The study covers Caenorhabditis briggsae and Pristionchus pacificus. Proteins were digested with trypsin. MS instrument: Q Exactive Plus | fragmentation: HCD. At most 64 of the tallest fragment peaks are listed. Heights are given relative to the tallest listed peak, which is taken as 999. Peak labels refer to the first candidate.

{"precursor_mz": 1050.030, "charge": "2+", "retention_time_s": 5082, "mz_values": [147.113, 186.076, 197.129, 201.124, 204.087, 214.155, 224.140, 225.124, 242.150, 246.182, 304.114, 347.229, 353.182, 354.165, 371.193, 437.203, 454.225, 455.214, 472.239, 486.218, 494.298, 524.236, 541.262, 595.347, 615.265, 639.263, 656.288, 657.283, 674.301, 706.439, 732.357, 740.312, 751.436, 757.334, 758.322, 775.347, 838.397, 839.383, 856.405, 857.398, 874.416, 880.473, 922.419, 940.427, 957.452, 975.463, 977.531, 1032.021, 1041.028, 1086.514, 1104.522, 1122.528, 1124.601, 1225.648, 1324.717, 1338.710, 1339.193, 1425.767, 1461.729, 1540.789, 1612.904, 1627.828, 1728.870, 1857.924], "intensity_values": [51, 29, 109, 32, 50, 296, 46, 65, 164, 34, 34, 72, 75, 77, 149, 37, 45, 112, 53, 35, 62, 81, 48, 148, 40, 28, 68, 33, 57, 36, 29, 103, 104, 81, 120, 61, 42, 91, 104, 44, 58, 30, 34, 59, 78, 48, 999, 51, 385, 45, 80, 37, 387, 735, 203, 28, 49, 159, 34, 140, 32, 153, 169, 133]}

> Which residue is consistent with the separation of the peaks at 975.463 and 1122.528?
The step is 147.065; phenylalanine (F) has residue mass 147.068 and matches it.

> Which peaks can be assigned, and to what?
{"y1+ +K": 147.113, "y2+ +V": 246.182, "y3+ +T": 347.229, "y4+ +F": 494.298, "y5+ +T": 595.347, "y7+ +GV": 751.436, "y8+ +E": 880.473, "y9+ +P": 977.531, "y10+ +F": 1124.601, "y11+ +T": 1225.648, "y12+ +V": 1324.717, "y13+ +T": 1425.767, "y14+ +D": 1540.789, "y15+ +S": 1627.828, "y16+ +T": 1728.870, "y17+ +E": 1857.924, "b2+ +QI": 242.150, "b3+ +E": 371.193, "b4+ +T": 472.239, "b6+ +SD": 674.301, "b7+ +T": 775.347, "b8+ +V": 874.416, "b9+ +T": 975.463, "b10+ +F": 1122.528, "b2-H2O+": 224.140, "b2-NH3+": 225.124, "b3-H2O+": 353.182, "b3-NH3+": 354.165, "b4-H2O+": 454.225, "b4-NH3+": 455.214, "b5-H2O+": 541.262, "b6-H2O+": 656.288, "b7-H2O+": 757.334, "b7-NH3+": 758.322, "b8-H2O+": 856.405, "b9-H2O+": 957.452, "b10-H2O+": 1104.522, "a2+": 214.155, "prec-H2O++": 1041.028, "TV internal": 201.124, "TSD internal": 304.114}

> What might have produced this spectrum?
QIETSDTVTFPEGVTFTVK
Estimated confidence: very strong, 99%

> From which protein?
Large ribosomal subunit protein uL6 (WBGene00118108, A0A2A6CIB3, Pristionchus pacificus), residues 11 to 29 (shared; other genes: 1).

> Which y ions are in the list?
y1, y2, y3, y4, y5, y7, y8, y9, y10, y11, y12, y13, y14, y15, y16 and y17.

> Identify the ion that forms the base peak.
m/z 977.531, ion y9+, the last 9 residues (PEGVTFTVK), charge 1+.

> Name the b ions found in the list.
b2, b3, b4, b6, b7, b8, b9 and b10.